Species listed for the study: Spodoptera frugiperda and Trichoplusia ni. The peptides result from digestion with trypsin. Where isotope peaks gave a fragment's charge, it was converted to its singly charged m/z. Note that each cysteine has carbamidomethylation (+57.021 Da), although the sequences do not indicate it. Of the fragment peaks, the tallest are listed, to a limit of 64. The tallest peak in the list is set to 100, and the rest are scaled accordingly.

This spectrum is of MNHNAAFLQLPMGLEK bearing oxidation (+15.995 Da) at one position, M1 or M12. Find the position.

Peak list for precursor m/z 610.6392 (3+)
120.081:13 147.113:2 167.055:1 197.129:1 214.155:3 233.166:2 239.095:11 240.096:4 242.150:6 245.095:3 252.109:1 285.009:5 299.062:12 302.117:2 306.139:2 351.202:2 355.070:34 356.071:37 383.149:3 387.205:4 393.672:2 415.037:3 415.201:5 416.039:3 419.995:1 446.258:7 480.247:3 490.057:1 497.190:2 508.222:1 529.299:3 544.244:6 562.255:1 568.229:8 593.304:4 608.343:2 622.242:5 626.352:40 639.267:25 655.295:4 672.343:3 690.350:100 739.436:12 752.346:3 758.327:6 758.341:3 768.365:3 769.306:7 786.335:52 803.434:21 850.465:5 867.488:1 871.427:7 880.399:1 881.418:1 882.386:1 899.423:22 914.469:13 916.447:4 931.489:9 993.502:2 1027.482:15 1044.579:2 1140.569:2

The modification is located at M12, i.e. MNHNAAFLQLPM[Oxidation]GLEK. Agreement with b6+ at 639.267, y6+ at 690.350 and b7+ at 786.335 is found for M12 but not for M1.

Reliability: firm
Fragment ions:
120.081  imm F
147.113  y1+
214.155  int. LQ-CO
240.096  b4-H2O++
242.150  int. LQ
245.095  int. PM[Oxidation]
252.109  int. NH
302.117  int. PM[Oxidation]G
383.149  b3+
393.672  b7++
415.201  int. LPM[Oxidation]G
446.258  y4+
497.190  b4+
529.299  y5-CH4SO+
544.244  int. PM[Oxidation]GLE
568.229  b5+
593.304  y5+
622.242  b6-NH3+
626.352  y6-CH4SO+
639.267  b6+
672.343  y6-H2O+
690.350  y6+
739.436  y7-CH4SO+
758.341  a7+
769.306  b7-NH3+
786.335  b7+
803.434  y7+
867.488  y8-CH4SO+
871.427  a8+
881.418  b8-H2O+
882.386  b8-NH3+
899.423  b8+
914.469  y8-NH3+
931.489  y8+
1027.482  b9+
1044.579  y9+
1140.569  b10+